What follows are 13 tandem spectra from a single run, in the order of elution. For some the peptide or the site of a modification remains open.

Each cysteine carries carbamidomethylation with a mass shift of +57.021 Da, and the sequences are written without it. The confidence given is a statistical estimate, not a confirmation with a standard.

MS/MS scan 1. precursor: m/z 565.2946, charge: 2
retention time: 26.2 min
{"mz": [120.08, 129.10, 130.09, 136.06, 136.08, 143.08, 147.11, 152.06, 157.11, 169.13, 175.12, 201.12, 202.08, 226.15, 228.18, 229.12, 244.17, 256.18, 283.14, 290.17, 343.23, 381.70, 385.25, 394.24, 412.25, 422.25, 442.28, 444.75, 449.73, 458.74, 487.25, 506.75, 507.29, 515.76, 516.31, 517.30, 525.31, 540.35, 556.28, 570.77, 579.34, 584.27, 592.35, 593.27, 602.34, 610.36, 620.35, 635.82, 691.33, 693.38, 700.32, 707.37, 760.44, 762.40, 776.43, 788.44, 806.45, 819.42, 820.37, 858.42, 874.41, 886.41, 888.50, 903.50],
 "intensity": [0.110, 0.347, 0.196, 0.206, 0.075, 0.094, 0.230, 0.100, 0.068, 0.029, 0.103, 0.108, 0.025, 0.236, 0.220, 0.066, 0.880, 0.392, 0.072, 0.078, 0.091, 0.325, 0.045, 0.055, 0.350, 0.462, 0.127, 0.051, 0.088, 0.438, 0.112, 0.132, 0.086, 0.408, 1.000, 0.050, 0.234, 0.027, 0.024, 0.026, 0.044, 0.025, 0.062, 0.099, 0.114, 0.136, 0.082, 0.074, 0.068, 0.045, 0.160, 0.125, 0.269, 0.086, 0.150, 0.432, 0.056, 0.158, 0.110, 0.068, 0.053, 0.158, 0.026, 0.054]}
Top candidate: RVPS(ph)PTPAPK
Confidence: good
Also possible: none
Precursor mass error: +4.8 ppm
What each peak is: 129.10 y1-H2O; 130.09 y1-NH3; 147.11 y1; 226.15 y2-H2O; 228.18 a2; 244.17 y2; 256.18 b2; 394.24 y4-H2O; 412.25 y4; 422.25 b4-H3PO4; 516.31 p-H3PO4++; 556.28 p-H2O++; 592.35 y6-H2O; 610.36 y6; 620.35 b6-H3PO4; 700.32 b6-H2O; 776.43 y8-H3PO4; 788.44 b8-H3PO4; 858.42 a8; 874.41 y8; 886.41 b8

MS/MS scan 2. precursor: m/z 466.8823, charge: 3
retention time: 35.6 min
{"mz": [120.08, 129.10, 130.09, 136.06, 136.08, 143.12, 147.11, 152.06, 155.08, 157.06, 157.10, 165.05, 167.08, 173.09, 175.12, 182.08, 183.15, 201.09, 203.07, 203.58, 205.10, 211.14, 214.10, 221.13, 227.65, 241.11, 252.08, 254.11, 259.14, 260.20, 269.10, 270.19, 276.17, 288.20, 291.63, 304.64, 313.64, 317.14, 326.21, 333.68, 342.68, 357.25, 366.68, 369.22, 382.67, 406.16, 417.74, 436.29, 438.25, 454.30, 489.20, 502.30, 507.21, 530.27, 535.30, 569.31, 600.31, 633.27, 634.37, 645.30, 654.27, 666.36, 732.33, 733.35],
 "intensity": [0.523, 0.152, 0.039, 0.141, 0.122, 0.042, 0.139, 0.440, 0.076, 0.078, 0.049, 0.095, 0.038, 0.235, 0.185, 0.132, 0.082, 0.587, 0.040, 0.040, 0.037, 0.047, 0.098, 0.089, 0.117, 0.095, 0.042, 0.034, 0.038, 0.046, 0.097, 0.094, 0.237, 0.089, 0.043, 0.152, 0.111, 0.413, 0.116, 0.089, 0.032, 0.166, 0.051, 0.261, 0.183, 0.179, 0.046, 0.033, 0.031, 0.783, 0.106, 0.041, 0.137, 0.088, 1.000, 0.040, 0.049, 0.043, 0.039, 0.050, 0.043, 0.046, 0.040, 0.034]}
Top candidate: KFS(ph)AGGDSDPPLK
Confidence: good
Also possible: KFSAGGDS(ph)DPPLK [speculative]
The peaks do not settle the modification site.
Precursor mass error: +1.6 ppm
What each peak is under the best match: 120.08 imm. F; 129.10 y1-H2O; 130.09 y1-NH3; 147.11 y1; 227.65 y4++; 259.14 b2-NH3; 260.20 y2; 276.17 b2; 357.25 y3; 436.29 y4-H2O; 454.30 y4; 530.27 b6-H3PO4; 645.30 b7-H3PO4; 732.33 b8-H3PO4

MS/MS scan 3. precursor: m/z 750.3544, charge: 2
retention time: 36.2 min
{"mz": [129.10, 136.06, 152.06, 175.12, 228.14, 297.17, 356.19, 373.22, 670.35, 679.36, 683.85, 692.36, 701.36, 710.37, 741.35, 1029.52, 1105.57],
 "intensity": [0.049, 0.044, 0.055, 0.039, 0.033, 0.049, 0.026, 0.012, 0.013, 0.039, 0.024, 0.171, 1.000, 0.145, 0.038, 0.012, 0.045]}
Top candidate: RAS(ph)GTTAGTMLPTR
Confidence: good
Also possible: none
Precursor mass error: -1.4 ppm
What each peak is: 175.12 y1; 228.14 b2; 297.17 b3-H3PO4; 356.19 y3-NH3; 373.22 y3; 701.36 p-H3PO4++; 741.35 p-H2O++; 1029.52 b11-H3PO4; 1105.57 y11

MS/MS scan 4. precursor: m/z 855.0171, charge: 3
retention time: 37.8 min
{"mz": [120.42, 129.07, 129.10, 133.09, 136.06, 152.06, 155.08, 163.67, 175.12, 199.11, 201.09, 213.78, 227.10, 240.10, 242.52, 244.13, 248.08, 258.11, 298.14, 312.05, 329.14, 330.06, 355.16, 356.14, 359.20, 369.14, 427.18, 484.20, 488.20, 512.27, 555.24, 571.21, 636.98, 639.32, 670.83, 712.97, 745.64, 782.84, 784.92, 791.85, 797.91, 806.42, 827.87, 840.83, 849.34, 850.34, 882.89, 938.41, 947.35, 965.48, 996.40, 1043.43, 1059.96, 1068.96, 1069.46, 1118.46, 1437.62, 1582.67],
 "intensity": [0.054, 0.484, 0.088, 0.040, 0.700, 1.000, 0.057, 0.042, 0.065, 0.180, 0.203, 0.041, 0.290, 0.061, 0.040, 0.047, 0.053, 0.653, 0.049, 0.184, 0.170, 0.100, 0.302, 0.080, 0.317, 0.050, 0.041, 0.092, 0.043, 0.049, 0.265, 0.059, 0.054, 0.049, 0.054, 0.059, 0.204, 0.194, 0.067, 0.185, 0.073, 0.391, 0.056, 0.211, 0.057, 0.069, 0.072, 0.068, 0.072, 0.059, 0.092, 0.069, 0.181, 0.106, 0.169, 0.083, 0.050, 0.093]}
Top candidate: GAEAPEQEAPEEALGHSSCSS(ph)PSR
Confidence: tentative
Also possible: GAEAPEQEAPEEALGHS(ph)SCSSPSR [speculative]; GAEAPEQEAPEEALGHSS(ph)CSSPSR [speculative]; GAEAPEQEAPEEALGHSSCS(ph)SPSR [speculative]
The peaks do not settle the modification site.
What each peak is under the best match: 129.07 b2; 175.12 y1; 240.10 b3-H2O; 258.11 b3; 298.14 int. EAP; 329.14 b4; 355.16 int. PEQ; 356.14 int. PEE; 359.20 y3; 427.18 int. EAPE; 484.20 int. PEQE; 555.24 b6; 571.21 y10++; 791.85 y15-H3PO4++; 840.83 y15++; 849.34 p-NH3+++; 1043.43 y10-H3PO4; 1068.96 y20-H3PO4++; 1069.46 y20-H3PO4++ 13C; 1582.67 y15-H3PO4

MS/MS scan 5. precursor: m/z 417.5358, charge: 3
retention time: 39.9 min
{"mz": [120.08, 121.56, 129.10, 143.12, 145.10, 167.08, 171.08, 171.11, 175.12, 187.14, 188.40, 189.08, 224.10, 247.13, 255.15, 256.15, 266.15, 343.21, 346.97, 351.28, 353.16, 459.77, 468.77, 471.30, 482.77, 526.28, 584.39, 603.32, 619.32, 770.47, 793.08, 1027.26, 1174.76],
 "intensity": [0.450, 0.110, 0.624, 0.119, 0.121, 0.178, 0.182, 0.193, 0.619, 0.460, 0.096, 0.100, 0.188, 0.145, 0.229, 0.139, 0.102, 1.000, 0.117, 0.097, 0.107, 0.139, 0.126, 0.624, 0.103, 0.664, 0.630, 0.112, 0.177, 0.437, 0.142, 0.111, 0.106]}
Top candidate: TDS(ph)PWIKPAR
Confidence: firm
Also possible: none
Precursor mass error: -0.1 ppm
What each peak is: 175.12 y1; 189.08 a2; 343.21 y3; 468.77 y8-H3PO4++; 471.30 y4; 526.28 y9-H3PO4++; 584.39 y5; 770.47 y6

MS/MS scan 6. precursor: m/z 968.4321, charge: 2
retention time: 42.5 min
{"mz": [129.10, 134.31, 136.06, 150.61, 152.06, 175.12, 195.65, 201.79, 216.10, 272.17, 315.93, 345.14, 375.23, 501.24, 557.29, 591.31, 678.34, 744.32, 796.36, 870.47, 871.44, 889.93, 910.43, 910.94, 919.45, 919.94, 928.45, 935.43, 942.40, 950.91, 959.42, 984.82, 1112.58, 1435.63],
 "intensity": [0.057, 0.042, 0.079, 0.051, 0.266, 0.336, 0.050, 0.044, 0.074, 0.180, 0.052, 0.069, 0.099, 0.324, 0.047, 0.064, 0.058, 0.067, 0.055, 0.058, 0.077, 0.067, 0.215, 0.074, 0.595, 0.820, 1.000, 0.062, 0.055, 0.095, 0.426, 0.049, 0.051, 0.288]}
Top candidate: SQERPGNFY(ph)VSSESIR
Confidence: good
Also possible: none
Precursor mass error: -1.4 ppm
What each peak is: 175.12 y1; 216.10 b2; 345.14 b3; 375.23 y3; 501.24 b4; 591.31 y5; 678.34 y6; 796.36 y13++; 919.45 p-H3PO4++; 919.94 p-H3PO4++ 13C; 959.42 p-H2O++; 1435.63 y12

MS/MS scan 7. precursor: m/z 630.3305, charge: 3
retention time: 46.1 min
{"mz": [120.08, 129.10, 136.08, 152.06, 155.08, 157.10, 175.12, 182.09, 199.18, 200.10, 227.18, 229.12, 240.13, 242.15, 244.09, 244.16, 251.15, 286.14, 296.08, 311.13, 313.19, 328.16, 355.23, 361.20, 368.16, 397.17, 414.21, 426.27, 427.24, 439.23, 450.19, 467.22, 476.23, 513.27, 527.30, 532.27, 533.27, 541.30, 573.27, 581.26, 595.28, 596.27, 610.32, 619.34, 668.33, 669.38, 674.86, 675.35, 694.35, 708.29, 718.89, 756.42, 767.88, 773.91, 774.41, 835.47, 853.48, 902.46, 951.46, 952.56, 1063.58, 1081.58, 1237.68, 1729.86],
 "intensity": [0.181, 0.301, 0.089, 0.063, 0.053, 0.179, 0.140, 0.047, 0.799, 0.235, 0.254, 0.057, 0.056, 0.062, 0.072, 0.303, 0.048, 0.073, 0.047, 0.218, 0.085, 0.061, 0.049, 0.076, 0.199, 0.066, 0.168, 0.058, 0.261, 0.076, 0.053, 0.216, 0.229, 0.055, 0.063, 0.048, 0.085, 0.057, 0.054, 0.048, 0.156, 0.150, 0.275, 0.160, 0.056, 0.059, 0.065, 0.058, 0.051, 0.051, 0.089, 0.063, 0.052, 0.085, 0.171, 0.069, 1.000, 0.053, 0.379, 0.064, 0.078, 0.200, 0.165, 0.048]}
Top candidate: LLQAQGVEVPSKDS(ph)LPK
Confidence: good
Also possible: none
Precursor mass error: -0.5 ppm
What each peak is: 129.10 y1-H2O; 157.10 int. GV; 199.18 a2; 200.10 int. QA; 227.18 b2; 229.12 int. VE; 242.15 int. LQ; 244.16 y2; 286.14 int. GVE; 311.13 y5-H2O++; 313.19 int. LQA; 328.16 int. QAQ; 355.23 b3; 426.27 b4; 427.24 y8-H3PO4++; 467.22 y8-H2O++; 476.23 y8++; 541.30 y5-H3PO4; 619.34 y12-H3PO4++; 668.33 y12++; 669.38 y6-H3PO4; 674.86 b13-NH3++; 708.29 int. PSKDS(ph)L; 718.89 y14-H3PO4++; 756.42 y7-H3PO4; 767.88 y14++; 853.48 y8-H3PO4; 951.46 y8; 952.56 y9-H3PO4; 1081.58 y10-H3PO4; 1237.68 y12-H3PO4

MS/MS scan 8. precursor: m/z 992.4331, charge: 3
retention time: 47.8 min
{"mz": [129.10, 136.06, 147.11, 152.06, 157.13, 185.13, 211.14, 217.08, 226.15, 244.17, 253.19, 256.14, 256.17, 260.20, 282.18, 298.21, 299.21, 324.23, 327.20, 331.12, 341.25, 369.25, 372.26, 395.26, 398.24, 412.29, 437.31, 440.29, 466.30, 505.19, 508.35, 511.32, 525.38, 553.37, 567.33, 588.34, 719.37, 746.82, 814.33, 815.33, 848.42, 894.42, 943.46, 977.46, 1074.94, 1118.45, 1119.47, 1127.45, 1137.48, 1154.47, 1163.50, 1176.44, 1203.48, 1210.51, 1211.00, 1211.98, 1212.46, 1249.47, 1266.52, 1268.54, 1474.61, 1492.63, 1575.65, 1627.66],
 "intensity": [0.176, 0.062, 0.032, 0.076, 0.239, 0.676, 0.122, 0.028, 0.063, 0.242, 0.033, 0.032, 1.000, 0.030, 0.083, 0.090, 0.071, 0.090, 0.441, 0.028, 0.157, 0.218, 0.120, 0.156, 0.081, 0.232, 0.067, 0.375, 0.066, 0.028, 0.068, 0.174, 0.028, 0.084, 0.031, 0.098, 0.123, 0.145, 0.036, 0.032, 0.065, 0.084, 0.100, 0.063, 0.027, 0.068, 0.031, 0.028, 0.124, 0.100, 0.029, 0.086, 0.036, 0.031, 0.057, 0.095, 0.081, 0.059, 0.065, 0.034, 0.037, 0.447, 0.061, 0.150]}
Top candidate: LAALALASSENSSST(ph)PEECEEMSEKPK
Confidence: tentative
Also possible: LAALALASSENS(ph)SSTPEECEEMSEKPK [speculative]; LAALALASSENSS(ph)STPEECEEMSEKPK [speculative]; LAALALAS(ph)SENSSSTPEECEEMSEKPK [speculative]
The peaks do not settle the modification site.
What each peak is under the best match: 129.10 y1-H2O; 147.11 y1; 157.13 a2; 185.13 b2; 217.08 int. SE; 226.15 y2-H2O; 244.17 y2; 256.17 b3; 298.21 int. LAL; 327.20 int. AALA; 331.12 int. SEN; 341.25 a4; 369.25 b4; 372.26 y3; 412.29 a5; 440.29 b5; 525.38 a6; 553.37 b6; 588.34 y5; 719.37 y6; 746.82 y12++; 848.42 y7; 977.46 y8; 1127.45 y20-H3PO4++; 1137.48 y9; 1176.44 y20++; 1211.98 y21++; 1474.61 y12-H2O; 1492.63 y12; 1575.65 y13-H3PO4

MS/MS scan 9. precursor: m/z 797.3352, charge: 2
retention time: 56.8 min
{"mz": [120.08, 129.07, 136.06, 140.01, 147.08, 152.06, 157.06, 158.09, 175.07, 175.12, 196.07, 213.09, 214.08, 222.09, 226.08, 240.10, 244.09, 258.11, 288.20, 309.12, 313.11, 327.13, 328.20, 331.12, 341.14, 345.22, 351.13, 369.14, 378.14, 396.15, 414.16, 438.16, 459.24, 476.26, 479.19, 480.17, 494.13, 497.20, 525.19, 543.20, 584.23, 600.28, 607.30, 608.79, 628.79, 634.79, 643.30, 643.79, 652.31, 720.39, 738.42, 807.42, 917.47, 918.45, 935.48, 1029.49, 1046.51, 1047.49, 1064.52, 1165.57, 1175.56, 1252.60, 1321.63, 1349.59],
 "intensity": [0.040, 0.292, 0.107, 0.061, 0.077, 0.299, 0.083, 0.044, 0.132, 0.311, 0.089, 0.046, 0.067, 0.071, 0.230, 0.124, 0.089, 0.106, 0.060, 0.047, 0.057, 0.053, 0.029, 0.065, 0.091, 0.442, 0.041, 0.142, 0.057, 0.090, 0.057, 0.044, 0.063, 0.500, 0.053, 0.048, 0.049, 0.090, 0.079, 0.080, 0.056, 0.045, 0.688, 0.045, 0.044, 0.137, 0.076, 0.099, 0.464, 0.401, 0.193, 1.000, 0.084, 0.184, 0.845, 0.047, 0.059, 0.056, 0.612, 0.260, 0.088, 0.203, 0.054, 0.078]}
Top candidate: SSS(ph)STEQSLMMGLR
Confidence: good
Also possible: SS(ph)SSTEQSLMMGLR [speculative]
The peaks do not settle the modification site.
Precursor mass error: -1.1 ppm
What each peak is under the best match: 147.08 a2; 157.06 b2-H2O; 158.09 y1-NH3; 175.07 b2; 175.12 y1; 240.10 int. EQ-H2O; 244.09 b3-H3PO4; 258.11 int. EQ; 288.20 y2; 328.20 y3-NH3; 331.12 b4-H3PO4; 345.22 y3; 459.24 y4-NH3; 476.26 y4; 607.30 y5; 720.39 y6; 807.42 y7; 917.47 y8-H2O; 918.45 y8-NH3; 935.48 y8; 1046.51 y9-H2O; 1047.49 y9-NH3; 1064.52 y9; 1165.57 y10; 1252.60 y11; 1321.63 y12-H3PO4

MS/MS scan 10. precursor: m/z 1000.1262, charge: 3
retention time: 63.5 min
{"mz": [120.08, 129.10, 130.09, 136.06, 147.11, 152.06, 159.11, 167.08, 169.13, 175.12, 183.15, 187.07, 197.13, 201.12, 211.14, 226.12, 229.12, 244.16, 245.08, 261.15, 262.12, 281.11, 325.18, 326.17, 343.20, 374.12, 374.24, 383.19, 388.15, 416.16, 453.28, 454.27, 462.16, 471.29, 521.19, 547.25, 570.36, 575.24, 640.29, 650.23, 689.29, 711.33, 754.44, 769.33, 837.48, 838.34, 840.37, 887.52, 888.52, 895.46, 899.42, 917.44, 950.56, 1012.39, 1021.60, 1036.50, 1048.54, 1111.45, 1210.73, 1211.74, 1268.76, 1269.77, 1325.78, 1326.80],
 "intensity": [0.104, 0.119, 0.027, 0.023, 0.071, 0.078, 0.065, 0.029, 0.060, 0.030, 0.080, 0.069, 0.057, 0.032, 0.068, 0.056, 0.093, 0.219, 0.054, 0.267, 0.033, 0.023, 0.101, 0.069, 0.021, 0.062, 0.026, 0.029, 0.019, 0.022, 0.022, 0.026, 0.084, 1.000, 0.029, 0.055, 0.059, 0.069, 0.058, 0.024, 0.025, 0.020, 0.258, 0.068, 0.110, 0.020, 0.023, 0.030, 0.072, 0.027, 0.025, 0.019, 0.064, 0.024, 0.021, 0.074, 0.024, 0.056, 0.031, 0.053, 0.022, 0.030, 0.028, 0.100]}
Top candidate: VEFDEEFSGAPVEGAGEEALT(ph)PSVPINK
Confidence: good
Also possible: none
Precursor mass error: +1.2 ppm
What each peak is: 120.08 imm. F; 129.10 y1-H2O; 130.09 y1-NH3; 147.11 y1; 169.13 int. PV-CO; 183.15 int. PI-CO; 187.07 int. EG; 197.13 int. PV; 201.12 a2; 211.14 int. PI; 226.12 int. GAP; 229.12 b2; 245.08 int. DE; 261.15 y2; 325.18 int. PIN; 326.17 int. PVE; 374.12 int. DEE; 374.24 y3; 383.19 int. PVEG; 453.28 y4-H2O; 471.29 y4; 521.19 int. EFDE; 570.36 y5; 754.44 y7; 837.48 y8-H3PO4; 895.46 y18-H3PO4++; 917.44 y8-H2O; 950.56 y9-H3PO4; 1021.60 y10-H3PO4; 1048.54 y9; 1111.45 b10

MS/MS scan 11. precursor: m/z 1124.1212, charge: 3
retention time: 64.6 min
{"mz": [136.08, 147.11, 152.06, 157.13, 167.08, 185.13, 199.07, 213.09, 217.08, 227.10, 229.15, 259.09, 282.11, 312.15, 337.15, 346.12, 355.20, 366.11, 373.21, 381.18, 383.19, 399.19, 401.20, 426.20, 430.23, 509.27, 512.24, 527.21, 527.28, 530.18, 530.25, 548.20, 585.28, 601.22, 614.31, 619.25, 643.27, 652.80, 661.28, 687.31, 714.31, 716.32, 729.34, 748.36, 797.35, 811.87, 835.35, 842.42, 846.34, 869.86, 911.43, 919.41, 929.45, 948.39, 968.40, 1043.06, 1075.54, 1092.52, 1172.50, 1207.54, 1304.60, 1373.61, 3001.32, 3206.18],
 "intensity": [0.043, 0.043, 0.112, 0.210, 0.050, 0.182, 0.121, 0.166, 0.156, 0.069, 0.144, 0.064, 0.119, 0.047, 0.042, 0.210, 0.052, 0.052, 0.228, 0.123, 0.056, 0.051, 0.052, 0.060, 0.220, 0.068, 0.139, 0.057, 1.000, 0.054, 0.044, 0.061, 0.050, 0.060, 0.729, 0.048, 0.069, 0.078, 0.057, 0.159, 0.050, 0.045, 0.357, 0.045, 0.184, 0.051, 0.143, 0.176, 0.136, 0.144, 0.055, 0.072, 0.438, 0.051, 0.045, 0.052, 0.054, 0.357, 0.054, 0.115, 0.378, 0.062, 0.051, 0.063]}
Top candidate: ALSEEMADTLEEGSAS(ph)PTS(ph)PDYSLDSPGPEK
Confidence: good
Also possible: none
Precursor mass error: +0.3 ppm
What each peak is: 136.08 imm. Y; 147.11 y1; 157.13 a2; 185.13 b2; 199.07 int. SE-H2O; 213.09 int. PD; 217.08 int. SE; 227.10 int. PE; 259.09 int. EE; 346.12 int. SEE; 355.20 y3-H2O; 366.11 int. S(ph)PT; 373.21 y3; 381.18 int. PGPE; 383.19 b4-H2O; 401.20 b4; 430.23 y4; 509.27 y5-H2O; 512.24 b5-H2O; 527.28 y5; 530.25 b5; 614.31 y6; 643.27 b6-H2O; 652.80 y12++; 661.28 b6; 687.31 y13-H3PO4++; 714.31 b7-H2O; 729.34 y7; 835.35 y15++; 842.42 y8; 869.86 y16-H3PO4++; 929.45 y9; 948.39 b9; 1092.52 y10; 1172.50 b11-H2O; 1207.54 y11; 1304.60 y12; 1373.61 y13-H3PO4; 3206.18 b30-H2O

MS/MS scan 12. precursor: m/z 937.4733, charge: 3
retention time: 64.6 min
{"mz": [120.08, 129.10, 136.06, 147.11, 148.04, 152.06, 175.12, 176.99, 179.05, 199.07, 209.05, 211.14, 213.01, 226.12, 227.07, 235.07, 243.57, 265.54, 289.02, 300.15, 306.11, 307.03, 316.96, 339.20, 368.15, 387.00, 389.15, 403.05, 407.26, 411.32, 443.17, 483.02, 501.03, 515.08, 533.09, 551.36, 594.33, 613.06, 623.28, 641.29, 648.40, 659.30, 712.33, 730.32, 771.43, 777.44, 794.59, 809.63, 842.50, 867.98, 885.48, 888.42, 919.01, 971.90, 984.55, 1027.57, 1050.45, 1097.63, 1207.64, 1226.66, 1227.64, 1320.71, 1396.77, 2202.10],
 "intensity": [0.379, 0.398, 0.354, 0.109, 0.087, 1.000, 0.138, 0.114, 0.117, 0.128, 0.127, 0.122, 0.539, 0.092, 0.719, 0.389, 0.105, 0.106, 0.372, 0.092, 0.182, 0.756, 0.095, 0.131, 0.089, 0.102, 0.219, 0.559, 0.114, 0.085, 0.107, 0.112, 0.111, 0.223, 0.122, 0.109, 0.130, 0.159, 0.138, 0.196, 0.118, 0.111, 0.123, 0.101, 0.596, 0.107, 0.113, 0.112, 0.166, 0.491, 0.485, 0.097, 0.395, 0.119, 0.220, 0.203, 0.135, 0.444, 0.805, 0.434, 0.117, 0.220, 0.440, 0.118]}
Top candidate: S(ph)SGTASSVAFTPLQGLEIVNPQAAEKK
Confidence: speculative
Also possible: SSGTAS(ph)SVAFTPLQGLEIVNPQAAEKK [speculative]; SSGT(ph)ASSVAFTPLQGLEIVNPQAAEKK [speculative]; SS(ph)GTASSVAFTPLQGLEIVNPQAAEKK [speculative]
The peaks do not settle the modification site.
What each peak is under the best match: 120.08 imm. F; 129.10 y1-H2O; 147.11 y1; 300.15 int. GLE; 339.20 int. PLQ; 659.30 b8-H3PO4; 771.43 y7; 867.98 y16++; 885.48 y8; 984.55 y9; 1027.57 y19++; 1097.63 y10; 1226.66 y11; 1396.77 y13

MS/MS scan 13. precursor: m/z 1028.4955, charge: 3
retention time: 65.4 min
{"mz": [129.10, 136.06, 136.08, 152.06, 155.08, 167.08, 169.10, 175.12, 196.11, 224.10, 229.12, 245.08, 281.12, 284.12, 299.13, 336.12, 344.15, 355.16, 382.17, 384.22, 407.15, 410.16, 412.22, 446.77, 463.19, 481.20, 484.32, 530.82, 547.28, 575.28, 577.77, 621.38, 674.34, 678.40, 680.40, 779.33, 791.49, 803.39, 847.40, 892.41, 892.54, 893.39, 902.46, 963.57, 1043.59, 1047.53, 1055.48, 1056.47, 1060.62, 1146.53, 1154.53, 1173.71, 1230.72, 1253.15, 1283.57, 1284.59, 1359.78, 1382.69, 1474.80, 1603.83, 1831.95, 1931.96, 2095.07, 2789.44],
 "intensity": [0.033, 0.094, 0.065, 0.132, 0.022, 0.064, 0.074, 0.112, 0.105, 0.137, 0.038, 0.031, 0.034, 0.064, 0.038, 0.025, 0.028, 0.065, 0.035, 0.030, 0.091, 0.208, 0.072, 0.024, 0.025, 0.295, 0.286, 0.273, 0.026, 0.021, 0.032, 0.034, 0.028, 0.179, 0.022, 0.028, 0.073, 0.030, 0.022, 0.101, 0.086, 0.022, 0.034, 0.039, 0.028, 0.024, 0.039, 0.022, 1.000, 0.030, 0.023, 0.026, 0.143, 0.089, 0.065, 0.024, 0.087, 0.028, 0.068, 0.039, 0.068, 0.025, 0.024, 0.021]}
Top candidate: GS(ph)PGEAPSNIYVEVEDEGLPATLGHPVLR
Confidence: firm
Also possible: none
Precursor mass error: -0.1 ppm
What each peak is: 136.08 imm. Y; 155.08 int. PG; 169.10 int. AP; 175.12 y1; 224.10 b3-H3PO4; 229.12 int. VE; 245.08 int. ED; 281.12 b4-H3PO4; 284.12 int. PGE; 299.13 int. PSN; 344.15 int. VED; 410.16 b5-H3PO4; 412.22 int. PSNI; 446.77 y8++; 481.20 b6-H3PO4; 484.32 y4; 530.82 y10++; 575.28 int. PSNIY; 621.38 y5; 678.40 y6; 680.40 y13++; 779.33 b9-H3PO4; 791.49 y7; 892.41 b10-H3PO4; 892.54 y8; 963.57 y9; 1043.59 y10-NH3; 1055.48 b11-H3PO4; 1060.62 y10; 1173.71 y11; 1230.72 y12; 1253.15 y23++; 1359.78 y13; 1474.80 y14; 1603.83 y15; 1831.95 y17

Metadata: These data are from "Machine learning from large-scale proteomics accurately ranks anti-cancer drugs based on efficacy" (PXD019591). The biological material was derived from Homo sapiens. Experimental condition: material: cancer cell line. The digest was prepared with trypsin. Spectra from Q Exactive Plus, fragmentation method HCD.